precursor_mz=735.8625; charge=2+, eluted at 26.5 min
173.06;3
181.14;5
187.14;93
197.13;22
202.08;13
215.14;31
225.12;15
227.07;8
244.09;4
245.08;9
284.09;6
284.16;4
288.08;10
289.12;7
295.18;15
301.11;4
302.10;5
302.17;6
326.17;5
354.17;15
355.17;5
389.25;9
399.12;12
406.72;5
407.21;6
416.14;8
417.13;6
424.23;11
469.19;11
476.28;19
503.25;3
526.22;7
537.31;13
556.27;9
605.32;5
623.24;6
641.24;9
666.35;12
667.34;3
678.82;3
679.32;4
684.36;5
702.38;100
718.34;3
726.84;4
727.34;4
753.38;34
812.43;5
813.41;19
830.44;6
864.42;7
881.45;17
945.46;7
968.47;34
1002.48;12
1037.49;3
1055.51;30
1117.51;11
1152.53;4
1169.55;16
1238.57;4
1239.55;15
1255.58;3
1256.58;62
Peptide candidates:
1. TLSNSSQSELENR[+6.0201], probability 99%
PTMs: a heavy SILAC label on R13
Chemical formula: C51[13C]6H97N19O26
Share of listed intensity explained: 55%
Backbone bonds with an ion: 11 of 12
Source protein: Golgin subfamily A member 5 (GOLGA5, Q8TBA6)
Taxon: Homo sapiens
Neutral mass: 1469.710 Da
What each peak is: y1 181.14, y2 295.18, y3 424.23, y4 537.31, y5 666.35, y6 753.38, y7 881.45, y8 968.47, y9 1055.51, y10 1169.55, y11 1256.58, b2 215.14, b3 302.17, b5 503.25, b7 718.34, y7-NH3 864.42, y9-H2O 1037.49, y10-NH3 1152.53, y11-H2O 1238.57, y11-NH3 1239.55, b2-H2O 197.13, b3-H2O 284.16, a2 187.14, precursor-NH3^2 727.34, internal SN 202.08, internal EN 244.09, internal SNS 289.12

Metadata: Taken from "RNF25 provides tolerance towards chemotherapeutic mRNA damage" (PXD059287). The sample comes from Homo sapiens. Digestion was done with trypsin. MS instrument: Q Exactive Plus | fragmentation: HCD.